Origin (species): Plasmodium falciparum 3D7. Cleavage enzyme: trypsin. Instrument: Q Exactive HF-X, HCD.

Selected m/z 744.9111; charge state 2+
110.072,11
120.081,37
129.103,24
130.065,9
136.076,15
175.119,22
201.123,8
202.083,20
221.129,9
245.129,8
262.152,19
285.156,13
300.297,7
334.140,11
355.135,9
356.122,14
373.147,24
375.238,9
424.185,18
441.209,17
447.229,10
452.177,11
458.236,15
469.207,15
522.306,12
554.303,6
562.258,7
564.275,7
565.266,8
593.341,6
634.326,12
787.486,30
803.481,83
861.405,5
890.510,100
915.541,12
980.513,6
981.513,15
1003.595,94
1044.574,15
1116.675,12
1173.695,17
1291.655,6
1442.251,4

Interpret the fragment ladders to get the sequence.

Charge 2+ and m/z 744.9111 put the neutral mass of the precursor at 1487.808 Da.

y ladder, read from the C-terminal end, beginning with water plus a proton (19.018):
y1 175.119: +156.101 = R
y2 262.152: +87.033 = S
y3 375.238: +113.086 = L/I
y4 522.306: +147.068 = F
y5 593.341: +71.035 = A
y7 803.481: +210.140 = possibly L/I + P
y8 890.510: +87.029 = S
y9 1003.595: +113.085 = L/I
y10 1116.675: +113.080 = L/I
y11 1173.695: +57.020 = G
Gap between the last y ion and the whole peptide (MH+): 315.12 = possibly E + W

b ions in order from the N-terminus, measured from a proton (1.007):
b2 202.083: +201.076 = possibly N + S
b4 373.147: +171.064 = possibly G + N

Across the two ladders, b 202.083 to the complement of y 1173.695: 114.04 = N

The steps fix [201.076 Da]NGLLS[210.140 Da]AFLSR, where a mass stands for residues that they leave open. I and L are not distinguished.

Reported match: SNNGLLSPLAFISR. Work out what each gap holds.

- SN: calculated 201.075, observed 201.076
- PL: calculated 210.137, observed 210.140
Calculated mass 1487.810 Da; observed 1487.808 Da.

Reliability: confident, 99%
Matched peaks: 120.081: imm. F; 175.119: y1; 201.123: internal LS; 202.083: b2; 245.129: y2-17; 262.152: y2; 285.156: internal NGL; 355.135: b4-18; 356.122: b4-17; 373.147: b4; 375.238: y3; 469.207: b5-17; 522.306: y4; 593.341: y5; 803.481: y7; 890.510: y8; 1003.595: y9; 1116.675: y10; 1173.695: y11